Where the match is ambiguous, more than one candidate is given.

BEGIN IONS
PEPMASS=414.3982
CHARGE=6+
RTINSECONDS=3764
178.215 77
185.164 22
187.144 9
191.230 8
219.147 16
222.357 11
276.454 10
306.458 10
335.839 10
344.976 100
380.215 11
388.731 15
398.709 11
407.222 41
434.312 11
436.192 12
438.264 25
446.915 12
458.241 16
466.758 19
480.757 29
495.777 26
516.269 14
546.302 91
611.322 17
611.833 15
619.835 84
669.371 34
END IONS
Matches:
1) KKGTHFNFAIVFTDVKRPGYR (good, 90%)
PTMs: none
Chemical formula: C116H177N33O28
Precursor mass error: +0.6 ppm
Matched intensity: 51%
Bonds covered: 8 of 20
Neutral mass: 2480.346 Da
Stretches of unproven order: K1-N7, A9-I10, K16-R21
Assigned peaks:
388.73  y6(2+)
438.26  y7(2+)
495.78  y8(2+)
546.30  y9(2+)
619.84  y10(2+)
669.37  y11(2+)
407.22  b7(2+)
480.76  b8(2+)
380.22  y6-NH3(2+)
611.32  y10-NH3(2+)
398.71  b7-NH3(2+)

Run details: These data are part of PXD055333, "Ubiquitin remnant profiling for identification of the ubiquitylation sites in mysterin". Origin (species): Homo sapiens. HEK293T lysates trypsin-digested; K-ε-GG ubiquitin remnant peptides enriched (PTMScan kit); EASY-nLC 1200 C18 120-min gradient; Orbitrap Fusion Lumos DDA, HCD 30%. Experimental condition: strain: HEK293T; material: cells; genotype: mysterin RING finger and RZ finger mutant (H4014N/H4509A) overexpression; extract: K-ε-GG ubiquitin remnant peptide enrichment. The peptides come from proteins digested with trypsin. Run on Orbitrap Fusion Lumos, fragmented with HCD.